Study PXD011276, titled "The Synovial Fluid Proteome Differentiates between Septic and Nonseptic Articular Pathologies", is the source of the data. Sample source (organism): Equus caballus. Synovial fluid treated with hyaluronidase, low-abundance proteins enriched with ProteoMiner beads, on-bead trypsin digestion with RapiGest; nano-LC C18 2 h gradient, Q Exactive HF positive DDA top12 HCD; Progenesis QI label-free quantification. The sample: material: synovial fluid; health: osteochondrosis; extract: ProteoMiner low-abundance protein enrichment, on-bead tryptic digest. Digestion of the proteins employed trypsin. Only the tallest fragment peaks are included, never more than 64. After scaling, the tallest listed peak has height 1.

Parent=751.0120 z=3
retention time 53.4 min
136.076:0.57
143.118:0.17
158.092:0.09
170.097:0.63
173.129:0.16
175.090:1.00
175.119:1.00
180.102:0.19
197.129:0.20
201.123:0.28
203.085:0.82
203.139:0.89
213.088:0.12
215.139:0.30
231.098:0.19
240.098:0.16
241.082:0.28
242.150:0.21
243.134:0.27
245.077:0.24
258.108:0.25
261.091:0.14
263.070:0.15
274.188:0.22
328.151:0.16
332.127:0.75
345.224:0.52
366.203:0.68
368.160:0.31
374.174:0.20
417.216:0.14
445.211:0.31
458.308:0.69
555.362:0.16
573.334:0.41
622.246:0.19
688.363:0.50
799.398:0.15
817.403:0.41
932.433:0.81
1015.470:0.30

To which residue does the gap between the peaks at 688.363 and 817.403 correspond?
A gap of 129.040 fits glutamate (E), residue mass 129.043.

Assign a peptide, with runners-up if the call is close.
AMELLQEEDLM[Oxidation]DEDDIAVR
Estimated confidence: very high, 99%

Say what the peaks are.
m/z 158.092: y1-NH3
m/z 175.090: a2
m/z 175.119: y1
m/z 203.085: b2
m/z 215.139: int. EL-CO
m/z 240.098: int. QE-H2O
m/z 242.150: int. LQ
m/z 243.134: int. EL
m/z 245.077: int. ED
m/z 258.108: int. QE
m/z 261.091: int. ME
m/z 263.070: int. M[Oxidation]D
m/z 274.188: y2
m/z 332.127: b3
m/z 345.224: y3
m/z 374.174: int. MEL
m/z 417.216: a4
m/z 445.211: b4
m/z 458.308: y4
m/z 573.334: y5
m/z 688.363: y6
m/z 799.398: y7-H2O
m/z 817.403: y7
m/z 932.433: y8
m/z 1015.470: y9-CH4SO